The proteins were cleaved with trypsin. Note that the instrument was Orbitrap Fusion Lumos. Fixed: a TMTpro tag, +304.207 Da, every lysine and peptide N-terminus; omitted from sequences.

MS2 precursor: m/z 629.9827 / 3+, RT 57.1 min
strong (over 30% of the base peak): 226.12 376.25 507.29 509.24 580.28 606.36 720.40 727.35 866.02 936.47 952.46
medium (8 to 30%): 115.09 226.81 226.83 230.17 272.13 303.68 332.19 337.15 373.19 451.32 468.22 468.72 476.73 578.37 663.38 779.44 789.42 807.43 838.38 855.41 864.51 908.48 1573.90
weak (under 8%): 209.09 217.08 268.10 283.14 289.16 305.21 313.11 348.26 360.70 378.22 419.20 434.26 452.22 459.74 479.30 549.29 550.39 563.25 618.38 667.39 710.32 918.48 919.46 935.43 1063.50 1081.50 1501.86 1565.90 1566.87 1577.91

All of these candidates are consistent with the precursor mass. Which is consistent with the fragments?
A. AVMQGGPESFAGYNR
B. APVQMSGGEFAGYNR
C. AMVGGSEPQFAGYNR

C.

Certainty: 99%
Assignments:
952.46 y8
507.29 b2
727.35 y6
580.28 y5
606.36 b3
936.47 b7
226.12 int PQ
376.25 b1
509.24 y4
720.40 b5
855.41 y7
789.42 b6-H2O
807.43 b6
663.38 b4
838.38 y7-NH3
476.73 y8^2+
908.48 a7
578.37 a3
272.13 y2-NH3
779.44 a6
373.19 int PQF
468.22 y8-NH3^2+
305.21 cleaved tag
935.43 y8-NH3
479.30 a2
289.16 y2
348.26 a1
452.22 y3
710.32 y6-NH3
563.25 y5-NH3
217.08 int SE
1063.50 y9-H2O
1081.50 y9